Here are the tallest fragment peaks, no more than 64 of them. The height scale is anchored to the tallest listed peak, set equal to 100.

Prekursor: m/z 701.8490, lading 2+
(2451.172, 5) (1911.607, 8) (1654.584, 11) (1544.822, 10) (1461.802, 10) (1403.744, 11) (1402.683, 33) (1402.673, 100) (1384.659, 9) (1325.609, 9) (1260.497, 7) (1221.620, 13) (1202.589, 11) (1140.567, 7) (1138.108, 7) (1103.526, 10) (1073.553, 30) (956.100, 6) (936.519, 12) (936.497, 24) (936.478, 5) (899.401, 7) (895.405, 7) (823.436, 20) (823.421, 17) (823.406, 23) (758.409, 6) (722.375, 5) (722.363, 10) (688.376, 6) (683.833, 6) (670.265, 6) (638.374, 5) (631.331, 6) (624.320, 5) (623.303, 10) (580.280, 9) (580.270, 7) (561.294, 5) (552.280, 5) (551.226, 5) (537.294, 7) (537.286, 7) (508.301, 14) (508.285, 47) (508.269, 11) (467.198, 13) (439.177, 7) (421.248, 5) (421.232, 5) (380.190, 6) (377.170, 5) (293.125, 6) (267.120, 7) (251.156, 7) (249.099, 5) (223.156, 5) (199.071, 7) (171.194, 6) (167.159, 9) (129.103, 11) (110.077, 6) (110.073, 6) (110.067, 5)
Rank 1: AEEHLTVDARVY
Certainty: secure
Alternatives: n/a
Mods: none
Formula: C61H95N17O21
Precursor error: -3.8 ppm
Bond coverage: 7 of 11
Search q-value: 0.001
Protein: ADP-sugar pyrophosphatase (NUDT5, Q9UKK9)
Location: 187-198
Precursor neutral mass: 1401.683 Da
Order not shown by the fragments: A1-E3, A9-V11
Assigned peaks: 508.285: y4+; 623.303: y5+; 722.375: y6+; 823.436: y7+; 936.519: y8+; 1073.553: y9+; 537.294: y9++; 580.270: b5+; 895.405: b8+; 1221.620: b11+; 1402.683: precursor+; 380.190: int(EHL); 110.073: imm. H

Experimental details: The biological source of the sample is Homo sapiens. Experimental condition: strain: LCL 721.220; material: B-lymphoblast cell line; genotype: HLA-B*44:02 with tapasin; extract: MHC class I immunoaffinity purified peptides, acid eluted; fraction: 3. Take into account that no protease digestion was applied to these peptides. Measured on TripleTOF 5600.